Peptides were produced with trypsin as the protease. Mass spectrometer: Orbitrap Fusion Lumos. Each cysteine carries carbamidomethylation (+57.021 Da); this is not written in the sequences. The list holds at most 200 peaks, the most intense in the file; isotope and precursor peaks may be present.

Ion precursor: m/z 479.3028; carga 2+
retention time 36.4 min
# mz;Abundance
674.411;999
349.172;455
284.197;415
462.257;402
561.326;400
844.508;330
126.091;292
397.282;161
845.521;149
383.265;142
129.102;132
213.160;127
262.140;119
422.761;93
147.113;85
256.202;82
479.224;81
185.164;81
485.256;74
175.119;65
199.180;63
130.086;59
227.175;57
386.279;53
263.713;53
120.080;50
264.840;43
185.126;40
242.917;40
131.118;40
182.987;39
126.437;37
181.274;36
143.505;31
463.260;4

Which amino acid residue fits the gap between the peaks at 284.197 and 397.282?
Difference 113.085, in line with leucine or isoleucine (L/I) (residue mass 113.084).

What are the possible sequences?
IK(ac)IVISDK
Reliability: 0.90
Alternative assignments: n/a

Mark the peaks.
y(6) = 674.411, y(3) = 349.172, b(2) = 284.197, y(4) = 462.257, y(5) = 561.326, y(7) = 844.508, immonium K(ac)-NH3 = 126.091, b(3) = 397.282, int. K(ac)IV = 383.265, y(1)-H2O = 129.102, int. IV = 213.160, y(2) = 262.140, y(7) 2+ = 422.761, y(1) = 147.113, a(2) = 256.202, int. IV-CO = 185.164, y(1)-NH3 = 130.086, y(4) 13C = 463.260

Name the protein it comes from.
Serine-protein kinase RsbW (rsbW, P0C1V2), residues 79 to 86 (shared; other genes: 1).

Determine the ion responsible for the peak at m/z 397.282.
mz=397.282; ion=b(3); description=the first 3 residues (IKI), charge 1+